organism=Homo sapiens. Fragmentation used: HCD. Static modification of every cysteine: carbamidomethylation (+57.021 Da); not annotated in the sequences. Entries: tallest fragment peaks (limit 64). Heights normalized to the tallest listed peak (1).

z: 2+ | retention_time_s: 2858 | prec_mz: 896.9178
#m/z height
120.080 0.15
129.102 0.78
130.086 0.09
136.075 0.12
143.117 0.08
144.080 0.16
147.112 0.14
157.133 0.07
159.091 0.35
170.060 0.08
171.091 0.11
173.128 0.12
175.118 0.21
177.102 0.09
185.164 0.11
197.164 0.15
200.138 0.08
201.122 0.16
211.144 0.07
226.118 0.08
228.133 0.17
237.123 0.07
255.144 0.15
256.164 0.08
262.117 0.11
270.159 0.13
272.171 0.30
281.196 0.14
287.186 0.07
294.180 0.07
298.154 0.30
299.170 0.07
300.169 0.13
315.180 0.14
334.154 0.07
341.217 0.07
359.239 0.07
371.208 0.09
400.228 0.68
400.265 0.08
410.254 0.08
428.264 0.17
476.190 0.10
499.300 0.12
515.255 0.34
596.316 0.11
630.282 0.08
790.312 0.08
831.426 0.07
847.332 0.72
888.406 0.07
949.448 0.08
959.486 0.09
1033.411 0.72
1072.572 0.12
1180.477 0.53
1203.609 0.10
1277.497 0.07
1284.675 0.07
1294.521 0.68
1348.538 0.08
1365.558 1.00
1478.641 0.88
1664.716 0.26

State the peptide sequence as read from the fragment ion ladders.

At charge 2+, a precursor m/z of 896.9178 gives a neutral mass of 1791.821 Da.

The y series goes from the C-terminus, and its starting value is water plus a proton (19.018):
y1 175.118: +156.100 = R
y2 272.171: +97.053 = P
y3 400.228: +128.057 = Q
y4 515.255: +115.027 = D
y5 630.282: +115.027 = D
y6 790.312: +160.030 = C(+57.02)
y7 847.332: +57.020 = G
y8 1033.411: +186.079 = W
y9 1180.477: +147.066 = F
y10 1294.521: +114.044 = N
y11 1365.558: +71.037 = A
y12 1478.641: +113.083 = L/I
y13 1664.716: +186.075 = W
MH+ minus the last y ion: 128.11 = K

From a start of one proton (1.007), the b ions read from the N-terminal end:
b2 315.180: +314.173 = maybe K + W; order not shown
b3 428.264: +113.084 = L/I
b4 499.300: +71.036 = A

Result: KWLANFWGCDDQPR, 1791.815 Da (calculated). Note that the steps do not separate L from I.

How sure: 99%
Assigned peaks:
  175.118 y1
  272.171 y2
  400.228 y3
  515.255 y4
  630.282 y5
  790.312 y6
  847.332 y7
  1033.411 y8
  1180.477 y9
  1294.521 y10
  1365.558 y11
  1478.641 y12
  1664.716 y13
  315.180 b2
  428.264 b3
  499.300 b4
  255.144 y2-NH3
  1277.497 y10-NH3
  1348.538 y11-NH3
  298.154 b2-NH3
  410.254 b3-H2O
  596.316 b5-NH3
  287.186 a2
  400.265 a3
  888.406 parent-NH3++
  226.118 QP internal
  262.117 NF internal
  299.170 LAN internal
  300.169 WL internal
  334.154 FW internal
  371.208 WLA internal
  120.080 imm F
  159.091 imm W